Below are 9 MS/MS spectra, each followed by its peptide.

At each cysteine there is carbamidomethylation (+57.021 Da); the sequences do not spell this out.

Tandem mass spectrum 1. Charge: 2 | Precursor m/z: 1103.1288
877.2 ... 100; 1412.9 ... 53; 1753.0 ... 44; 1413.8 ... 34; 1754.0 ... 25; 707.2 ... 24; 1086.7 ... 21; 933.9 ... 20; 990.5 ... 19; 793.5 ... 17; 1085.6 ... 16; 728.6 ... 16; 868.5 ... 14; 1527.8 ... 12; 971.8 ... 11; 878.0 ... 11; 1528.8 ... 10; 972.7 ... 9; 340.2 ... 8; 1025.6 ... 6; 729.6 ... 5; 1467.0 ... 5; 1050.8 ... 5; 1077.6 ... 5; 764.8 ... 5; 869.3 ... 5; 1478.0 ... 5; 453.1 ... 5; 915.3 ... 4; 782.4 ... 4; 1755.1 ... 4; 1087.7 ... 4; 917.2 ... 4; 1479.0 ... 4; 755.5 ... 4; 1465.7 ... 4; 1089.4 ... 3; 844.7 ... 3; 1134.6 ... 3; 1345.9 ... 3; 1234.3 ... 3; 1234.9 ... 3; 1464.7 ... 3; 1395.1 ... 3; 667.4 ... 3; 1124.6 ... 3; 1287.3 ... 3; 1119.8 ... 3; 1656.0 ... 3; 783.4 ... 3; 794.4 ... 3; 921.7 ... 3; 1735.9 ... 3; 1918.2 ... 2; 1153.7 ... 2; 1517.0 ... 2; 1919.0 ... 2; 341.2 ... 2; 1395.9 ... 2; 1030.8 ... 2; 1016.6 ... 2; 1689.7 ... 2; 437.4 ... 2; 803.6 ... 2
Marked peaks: 728.6: y6, 971.8: y8 +KD, 1086.7: y9 +D, 1412.9: y12 +PND, 707.2: y12^2, 1527.8: y13 +D, 764.8: y13^2, 1656.0: y14 +K, 1753.0: y15 +P, 877.2: y15^2, 933.9: y16^2 +I, 990.5: y17^2 +L, 340.2: b3 +ILL, 793.5: b7, 1119.8: b10 +PND, 1234.9: b11 +D, 1478.0: b13 +KD, 1918.2: b17, 1735.9: y15-17, 1345.9: b12-17, 729.6: y6 iso1, 794.4: b7 iso1, 1087.7: y9 iso1, 1413.8: y12 iso1, 1479.0: b13 iso1, 1528.8: y13 iso1, 1754.0: y15 iso1, 1919.0: b17 iso1
Candidate: ILLIPKDPNDDKDVIVEIR
Confidence: 0.99
Stretches of unproven order: P8-D10, K12-D13, V14-E17, I18-R19

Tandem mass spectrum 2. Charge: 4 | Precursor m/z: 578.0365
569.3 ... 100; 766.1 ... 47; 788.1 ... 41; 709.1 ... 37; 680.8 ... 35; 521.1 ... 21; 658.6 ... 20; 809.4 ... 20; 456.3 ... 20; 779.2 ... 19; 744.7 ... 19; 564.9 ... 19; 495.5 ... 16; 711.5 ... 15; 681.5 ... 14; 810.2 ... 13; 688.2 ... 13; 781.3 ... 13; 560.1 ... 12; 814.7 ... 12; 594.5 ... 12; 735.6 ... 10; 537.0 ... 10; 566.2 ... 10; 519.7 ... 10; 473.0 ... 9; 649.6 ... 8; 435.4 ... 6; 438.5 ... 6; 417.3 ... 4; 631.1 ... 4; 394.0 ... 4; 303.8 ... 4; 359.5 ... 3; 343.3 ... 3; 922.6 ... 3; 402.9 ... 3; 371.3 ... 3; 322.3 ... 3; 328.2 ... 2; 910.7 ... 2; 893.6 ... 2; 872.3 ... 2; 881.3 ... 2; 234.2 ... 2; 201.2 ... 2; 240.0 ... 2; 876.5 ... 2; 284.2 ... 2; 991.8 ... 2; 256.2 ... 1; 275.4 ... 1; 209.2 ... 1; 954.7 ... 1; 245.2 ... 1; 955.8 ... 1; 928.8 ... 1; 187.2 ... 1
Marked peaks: 537.0: y8^2, 594.5: y9^2 +D, 658.6: y10^2 +Q, 709.1: y11^2 +T, 473.0: y11^3, 744.7: y12^2 +A, 788.1: y13^2 +S, 322.3: b3 +HAL, 435.4: b4 +L, 303.8: b6^2 +NG, 893.6: b9 +ESA, 417.3: b4-18, 735.6: b7 or y12-18^2
Candidate: HALLNGESATQDIEQHFKDR
Confidence: 0.99
Stretches of unproven order: H1-L3, N5-G6, I13-R20

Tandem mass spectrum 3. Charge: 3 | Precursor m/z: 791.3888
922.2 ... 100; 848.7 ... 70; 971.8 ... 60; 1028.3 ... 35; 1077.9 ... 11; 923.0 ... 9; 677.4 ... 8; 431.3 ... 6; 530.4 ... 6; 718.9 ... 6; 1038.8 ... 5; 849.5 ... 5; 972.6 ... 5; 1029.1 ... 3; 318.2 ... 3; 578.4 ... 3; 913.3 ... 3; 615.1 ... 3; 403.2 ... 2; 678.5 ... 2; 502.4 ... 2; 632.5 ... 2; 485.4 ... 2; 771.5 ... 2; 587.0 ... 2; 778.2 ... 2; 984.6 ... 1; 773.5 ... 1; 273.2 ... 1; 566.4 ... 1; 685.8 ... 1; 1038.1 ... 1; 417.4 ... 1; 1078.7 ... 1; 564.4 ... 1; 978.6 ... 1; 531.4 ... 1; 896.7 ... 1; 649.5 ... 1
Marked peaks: 848.7: y15^2, 922.2: y16^2 +F, 615.1: y16^3, 971.8: y17^2 +V, 1028.3: y18^2 +L, 1077.9: y19^2 +V, 318.2: b3 +FAV, 431.3: b4 +L, 530.4: b5 +V, 677.4: b6 +F, 531.4: b5 iso1, 678.5: b6 iso1
Candidate: FAVLVFPGSNCDRDMFNAAIK
Confidence: 0.90
Stretches of unproven order: F1-A2, P7-K21

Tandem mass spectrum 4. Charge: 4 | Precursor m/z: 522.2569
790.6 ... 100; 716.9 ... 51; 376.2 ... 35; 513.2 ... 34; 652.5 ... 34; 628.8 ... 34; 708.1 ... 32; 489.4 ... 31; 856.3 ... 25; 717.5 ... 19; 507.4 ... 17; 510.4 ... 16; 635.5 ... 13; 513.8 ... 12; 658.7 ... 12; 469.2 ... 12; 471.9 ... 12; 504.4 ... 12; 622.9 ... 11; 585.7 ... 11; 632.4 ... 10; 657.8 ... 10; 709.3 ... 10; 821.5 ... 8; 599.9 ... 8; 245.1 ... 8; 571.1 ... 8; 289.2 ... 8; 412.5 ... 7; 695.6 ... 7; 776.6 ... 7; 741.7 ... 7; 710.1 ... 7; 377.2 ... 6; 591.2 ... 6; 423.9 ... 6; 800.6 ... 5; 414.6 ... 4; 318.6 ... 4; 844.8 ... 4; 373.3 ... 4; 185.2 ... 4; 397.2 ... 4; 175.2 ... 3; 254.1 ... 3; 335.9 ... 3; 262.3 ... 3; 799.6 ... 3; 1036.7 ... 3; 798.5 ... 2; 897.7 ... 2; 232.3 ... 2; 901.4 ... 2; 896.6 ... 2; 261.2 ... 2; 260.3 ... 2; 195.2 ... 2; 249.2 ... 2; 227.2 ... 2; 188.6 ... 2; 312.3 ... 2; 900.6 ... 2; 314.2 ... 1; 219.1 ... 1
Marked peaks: 175.2: y1 +R, 232.3: y2 +G, 289.2: y3 +G, 376.2: y4 +S, 507.4: y5 +M, 254.1: y5^2, 708.1: y12^2, 658.7: y17^3, 185.2: b2 +IA, 635.5: b11^2, 716.9: b12^2 +Y, 790.6: b13^2 +F, 856.3: b14^2 +M, 599.9: b15^3 +S, 397.2: b4-18, 377.2: y4 iso1
Candidate: IAETEKYPHVTYFMSGGR
Confidence: 0.99
Stretches of unproven order: E3-K6, Y7-T11

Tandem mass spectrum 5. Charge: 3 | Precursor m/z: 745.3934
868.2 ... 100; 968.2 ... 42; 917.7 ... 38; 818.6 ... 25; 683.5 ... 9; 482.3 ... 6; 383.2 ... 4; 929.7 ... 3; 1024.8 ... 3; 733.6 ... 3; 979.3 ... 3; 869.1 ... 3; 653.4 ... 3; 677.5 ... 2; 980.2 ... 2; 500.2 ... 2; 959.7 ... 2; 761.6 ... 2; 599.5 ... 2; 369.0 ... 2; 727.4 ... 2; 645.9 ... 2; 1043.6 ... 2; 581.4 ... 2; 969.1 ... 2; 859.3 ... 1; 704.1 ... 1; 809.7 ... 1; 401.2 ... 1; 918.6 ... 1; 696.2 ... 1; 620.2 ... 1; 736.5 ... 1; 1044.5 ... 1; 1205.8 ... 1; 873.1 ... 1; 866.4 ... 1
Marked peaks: 653.4: y11^2, 761.6: y13^2 +DT, 818.6: y14^2 +N, 868.2: y15^2 +V, 917.7: y16^2 +V, 968.2: y17^2 +T, 1024.8: y18^2 +I, 683.5: y18^3, 929.7: b9, 383.2: b4-18, 482.3: b5-18
Candidate: ADITVVNDTGELYNVINQKK
Confidence: 0.90
Stretches of unproven order: A1-D2, D8-T9, G10-K20

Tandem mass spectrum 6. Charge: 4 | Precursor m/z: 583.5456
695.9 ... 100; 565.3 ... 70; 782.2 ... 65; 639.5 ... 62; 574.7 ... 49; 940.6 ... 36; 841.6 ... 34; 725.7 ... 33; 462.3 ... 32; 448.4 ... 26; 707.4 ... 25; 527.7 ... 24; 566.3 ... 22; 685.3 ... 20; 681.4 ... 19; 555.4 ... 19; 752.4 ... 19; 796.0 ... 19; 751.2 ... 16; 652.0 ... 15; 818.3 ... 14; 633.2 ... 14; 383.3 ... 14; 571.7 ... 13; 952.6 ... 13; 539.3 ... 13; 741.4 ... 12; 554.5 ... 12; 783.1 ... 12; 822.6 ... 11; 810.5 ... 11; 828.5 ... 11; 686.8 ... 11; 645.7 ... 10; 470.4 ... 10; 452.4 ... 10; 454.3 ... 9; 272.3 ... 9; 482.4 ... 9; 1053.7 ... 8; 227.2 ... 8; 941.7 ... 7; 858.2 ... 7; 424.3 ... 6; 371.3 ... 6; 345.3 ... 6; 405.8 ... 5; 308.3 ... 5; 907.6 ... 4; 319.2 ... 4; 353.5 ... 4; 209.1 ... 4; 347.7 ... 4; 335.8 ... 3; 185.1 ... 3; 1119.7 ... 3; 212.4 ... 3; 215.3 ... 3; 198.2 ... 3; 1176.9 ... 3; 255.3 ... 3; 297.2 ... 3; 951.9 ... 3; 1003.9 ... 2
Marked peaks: 272.3: y2 +PR, 574.7: y9^2, 639.5: y10^2 +E, 695.9: y11^2 +L, 752.4: y12^2 +L, 796.0: y13^2 +S, 470.4: b4, 335.8: b6^2 +EA, 741.4: b7 +A, 371.3: b7^2, 527.7: b10^2 +SLL, 707.4: b13^2 +ETE, 255.3: y2-17, 383.3: y3-18, 822.6: y14-18^2, 810.5: b8-18, 828.5: b8 or b15^2
Candidate: HQFGEAASLLETEIEKFEPR
Confidence: 0.90
Stretches of unproven order: H1-G4, E5-A6, T12-E13, I14-E18, P19-R20

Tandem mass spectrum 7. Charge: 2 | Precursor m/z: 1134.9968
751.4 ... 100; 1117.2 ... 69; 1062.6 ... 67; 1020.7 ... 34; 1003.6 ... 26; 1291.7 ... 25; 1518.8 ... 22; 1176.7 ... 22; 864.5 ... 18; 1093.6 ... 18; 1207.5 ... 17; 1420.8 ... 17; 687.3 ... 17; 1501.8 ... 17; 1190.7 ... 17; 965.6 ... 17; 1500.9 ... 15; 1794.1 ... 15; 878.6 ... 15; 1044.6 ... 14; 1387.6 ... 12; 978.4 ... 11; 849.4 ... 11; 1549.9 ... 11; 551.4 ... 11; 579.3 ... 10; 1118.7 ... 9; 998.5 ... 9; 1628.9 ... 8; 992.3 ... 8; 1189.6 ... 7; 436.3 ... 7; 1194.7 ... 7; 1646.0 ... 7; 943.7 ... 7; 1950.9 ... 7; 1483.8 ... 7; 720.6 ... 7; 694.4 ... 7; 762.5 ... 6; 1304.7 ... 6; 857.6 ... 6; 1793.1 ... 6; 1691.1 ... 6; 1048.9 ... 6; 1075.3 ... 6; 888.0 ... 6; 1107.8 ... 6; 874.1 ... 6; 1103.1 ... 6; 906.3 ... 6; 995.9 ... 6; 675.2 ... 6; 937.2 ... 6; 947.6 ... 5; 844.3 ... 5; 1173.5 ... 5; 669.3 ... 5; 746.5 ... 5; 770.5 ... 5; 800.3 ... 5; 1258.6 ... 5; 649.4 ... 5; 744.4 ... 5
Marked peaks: 579.3: y5, 694.4: y6 +D, 751.4: y7 +G, 864.5: y8 +I, 965.6: y9 +T, 1062.6: y10 +P, 1176.7: y11 +N, 1291.7: y12 +D, 1420.8: y13 +E, 1549.9: y14 +E, 720.6: b6, 849.4: b7 +E, 978.4: b8 +E, 1093.6: b9 +D, 1207.5: b10 +N, 1304.7: b11 +P, 1518.8: b13 +TI, 1691.1: b15 +GD, 1950.9: b17 +M(ox)I, 947.6: y9-18, 1044.6: y10-18, 888.0: y16-18^2, 1075.3: b9-18, 1189.6: b10-18, 1190.7: b10-17, 1387.6: b12-18, 1500.9: b13-18, 1501.8: b13-17
Candidate: AYLENEEEDNPTIGDM(ox)IGDK
Confidence: 0.99
Stretches of unproven order: A1-E6, M16-I17, G18-K20

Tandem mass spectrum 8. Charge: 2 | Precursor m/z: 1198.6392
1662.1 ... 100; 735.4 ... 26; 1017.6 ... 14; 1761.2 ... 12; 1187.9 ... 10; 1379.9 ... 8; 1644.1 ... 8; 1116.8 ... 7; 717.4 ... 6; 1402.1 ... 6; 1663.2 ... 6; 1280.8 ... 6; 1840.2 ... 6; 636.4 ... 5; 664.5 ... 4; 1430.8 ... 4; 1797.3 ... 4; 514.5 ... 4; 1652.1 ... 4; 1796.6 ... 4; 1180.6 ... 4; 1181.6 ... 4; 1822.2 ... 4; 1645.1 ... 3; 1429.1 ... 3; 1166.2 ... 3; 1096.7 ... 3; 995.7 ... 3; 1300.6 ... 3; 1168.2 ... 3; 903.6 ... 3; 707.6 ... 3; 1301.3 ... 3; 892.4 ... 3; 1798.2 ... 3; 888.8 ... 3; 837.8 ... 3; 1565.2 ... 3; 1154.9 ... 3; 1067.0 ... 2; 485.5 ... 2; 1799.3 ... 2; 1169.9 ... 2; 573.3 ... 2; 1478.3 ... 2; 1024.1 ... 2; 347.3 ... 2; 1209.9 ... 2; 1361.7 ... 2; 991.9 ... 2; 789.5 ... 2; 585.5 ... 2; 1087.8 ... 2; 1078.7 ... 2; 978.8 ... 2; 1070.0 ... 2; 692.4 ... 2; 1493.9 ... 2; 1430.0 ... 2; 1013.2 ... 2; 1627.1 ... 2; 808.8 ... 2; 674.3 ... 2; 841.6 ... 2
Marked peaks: 347.3: y3 +LSK, 903.6: y9, 1017.6: y10 +N, 1116.8: y11 +V, 1187.9: y12 +A, 1402.1: y14 +TI, 1662.1: y16 +PY, 1761.2: y17 +V, 636.4: b6, 735.4: b7 +V, 995.7: b9 +PY, 1096.7: b10 +T, 1209.9: b11 +I, 1280.8: b12 +A, 1379.9: b13 +V, 1493.9: b14 +N, 1652.1: b16 +GT, 1840.2: b18 +ST, 1169.9: y12-18, 1644.1: y16-18, 717.4: b7-18, 1078.7: b10-18, 1822.2: b18-18, 707.6: a7, 1663.2: y16 iso1
Candidate: AKADSYVPYTIAVNGTSTPILSK
Confidence: 0.99
Stretches of unproven order: A1-Y6, P8-Y9, G15-T16, S17-T18, P19-I20, L21-K23

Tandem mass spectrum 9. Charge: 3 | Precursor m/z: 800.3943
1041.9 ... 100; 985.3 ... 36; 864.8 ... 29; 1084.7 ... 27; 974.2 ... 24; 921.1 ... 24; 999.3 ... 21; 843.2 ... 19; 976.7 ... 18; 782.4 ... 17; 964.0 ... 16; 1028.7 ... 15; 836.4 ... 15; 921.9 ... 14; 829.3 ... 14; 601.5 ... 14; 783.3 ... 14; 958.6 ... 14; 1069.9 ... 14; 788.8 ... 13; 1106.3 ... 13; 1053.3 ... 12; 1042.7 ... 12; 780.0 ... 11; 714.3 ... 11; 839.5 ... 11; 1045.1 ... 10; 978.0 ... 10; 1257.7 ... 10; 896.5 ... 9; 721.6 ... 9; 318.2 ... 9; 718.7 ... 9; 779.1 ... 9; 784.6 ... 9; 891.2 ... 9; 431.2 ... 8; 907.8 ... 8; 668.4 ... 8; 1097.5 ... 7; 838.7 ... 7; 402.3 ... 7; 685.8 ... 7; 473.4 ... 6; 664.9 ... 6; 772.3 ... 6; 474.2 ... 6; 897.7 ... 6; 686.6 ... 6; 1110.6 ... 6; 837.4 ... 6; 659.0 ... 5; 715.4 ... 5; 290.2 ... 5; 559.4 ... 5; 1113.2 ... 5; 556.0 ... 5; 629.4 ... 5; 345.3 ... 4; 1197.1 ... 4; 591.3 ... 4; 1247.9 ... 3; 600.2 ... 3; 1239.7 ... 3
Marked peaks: 345.3: y3 +LGR, 402.3: y4 +G, 473.4: y5 +A, 601.5: y6 +Q, 714.3: y7 +I, 958.6: y9 +DE, 1110.6: b9, 556.0: b9^2, 1257.7: b10 +F, 685.8: b11^2 +I, 721.6: b12^2 +A, 779.1: b13^2 +D, 964.0: b16^2 +EIQ, 1084.7: b19^2 +AGL, 1113.2: b20^2 +G, 843.2: b14^2 or y8, 999.3: y18^2 or b17^2, 715.4: y7 iso1
Candidate: ELCDEHNVLFIADEIQAGLGR
Confidence: 0.99
Stretches of unproven order: E1-L9

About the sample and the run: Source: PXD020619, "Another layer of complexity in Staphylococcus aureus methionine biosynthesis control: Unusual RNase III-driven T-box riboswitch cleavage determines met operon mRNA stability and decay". Taxonomy: Staphylococcus aureus subsp. aureus str. Newman. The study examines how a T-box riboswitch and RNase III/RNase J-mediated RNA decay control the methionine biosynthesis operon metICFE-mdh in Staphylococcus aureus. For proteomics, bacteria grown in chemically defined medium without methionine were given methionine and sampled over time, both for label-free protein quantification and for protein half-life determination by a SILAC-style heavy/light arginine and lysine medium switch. The proteins had been digested by trypsin. Fragment m/z values are accurate only to about 0.5.